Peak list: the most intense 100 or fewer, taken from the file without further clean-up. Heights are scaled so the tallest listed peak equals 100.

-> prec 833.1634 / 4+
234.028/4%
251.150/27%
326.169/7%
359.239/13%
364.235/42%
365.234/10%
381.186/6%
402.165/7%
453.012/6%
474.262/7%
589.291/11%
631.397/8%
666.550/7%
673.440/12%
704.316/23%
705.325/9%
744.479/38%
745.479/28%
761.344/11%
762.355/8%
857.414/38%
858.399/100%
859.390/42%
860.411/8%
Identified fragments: y3 +AIR at 359.239; y4 +D at 474.262; y5 +D at 589.291; y6 +N(deam) at 704.316; y7 +G at 761.344; y8 +P at 858.399; b2 +LH at 251.150; b3 +I at 364.235; b6 +PIV at 673.440; b7 +A at 744.479; int PLD at 326.169; y6 iso1 at 705.325; b7 iso1 at 745.479
Match: LHIPIVAPLDTNC(cam)DPDLVDYPIPGN(deam)DDAIR [very likely]
Mods: carbamidomethylation on C13 and deamidation on N25
Formula: C147H229N37O49S
Mass error: -1.2 ppm
Explained intensity: 69%
Cleavages seen: 10 of 29
Source protein: Small ribosomal subunit protein uS2 (rpsB, P56009)
Neutral mass: 3328.624 Da
Order not shown by the fragments: L1-H2, P4-V6, P8-I22, A28-R30

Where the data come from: Sample details: organism: Helicobacter pylori. Protease: trypsin.